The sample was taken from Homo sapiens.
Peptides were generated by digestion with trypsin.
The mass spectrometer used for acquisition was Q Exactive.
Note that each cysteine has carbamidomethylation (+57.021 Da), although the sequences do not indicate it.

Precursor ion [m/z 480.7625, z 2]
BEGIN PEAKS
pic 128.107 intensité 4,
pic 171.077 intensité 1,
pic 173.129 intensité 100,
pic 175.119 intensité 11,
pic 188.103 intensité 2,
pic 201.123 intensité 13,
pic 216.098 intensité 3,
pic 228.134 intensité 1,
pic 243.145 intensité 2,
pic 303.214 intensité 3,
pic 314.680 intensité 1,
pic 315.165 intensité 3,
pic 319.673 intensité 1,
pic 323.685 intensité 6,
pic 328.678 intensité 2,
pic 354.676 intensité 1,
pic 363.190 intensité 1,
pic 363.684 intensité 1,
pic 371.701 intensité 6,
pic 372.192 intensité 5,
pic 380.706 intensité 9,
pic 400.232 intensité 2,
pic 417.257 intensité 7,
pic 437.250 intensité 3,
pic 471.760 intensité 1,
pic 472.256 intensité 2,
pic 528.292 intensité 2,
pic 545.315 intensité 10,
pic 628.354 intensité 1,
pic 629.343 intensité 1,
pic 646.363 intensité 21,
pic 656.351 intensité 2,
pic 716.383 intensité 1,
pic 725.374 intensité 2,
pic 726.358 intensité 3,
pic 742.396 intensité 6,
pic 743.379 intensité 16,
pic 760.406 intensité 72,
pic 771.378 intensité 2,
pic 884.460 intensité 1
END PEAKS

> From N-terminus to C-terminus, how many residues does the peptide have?
8 residues in total.

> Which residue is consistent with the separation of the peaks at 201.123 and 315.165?
The spacing comes out at 114.042. That corresponds to asparagine (N), residue mass 114.043.

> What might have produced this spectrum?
{"SINTQNKR": "99%"}

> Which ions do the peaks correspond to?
{"a2": 173.13, "y1": 175.12, "internal NT-CO": 188.10, "b2": 201.12, "internal NT": 216.10, "internal IN": 228.13, "internal NK": 243.15, "y2": 303.21, "y5-H2O 2+": 314.68, "b3": 315.17, "y5 2+": 323.69, "y6-H2O 2+": 371.70, "y6-NH3 2+": 372.19, "y6 2+": 380.71, "y3-NH3": 400.23, "y3": 417.26, "y7 2+": 437.25, "precursor-H2O 2+": 471.76, "precursor-NH3 2+": 472.26, "y4-NH3": 528.29, "y4": 545.32, "y5-H2O": 628.35, "y5-NH3": 629.34, "y5": 646.36, "y6-H2O": 742.40, "y6-NH3": 743.38, "y6": 760.41}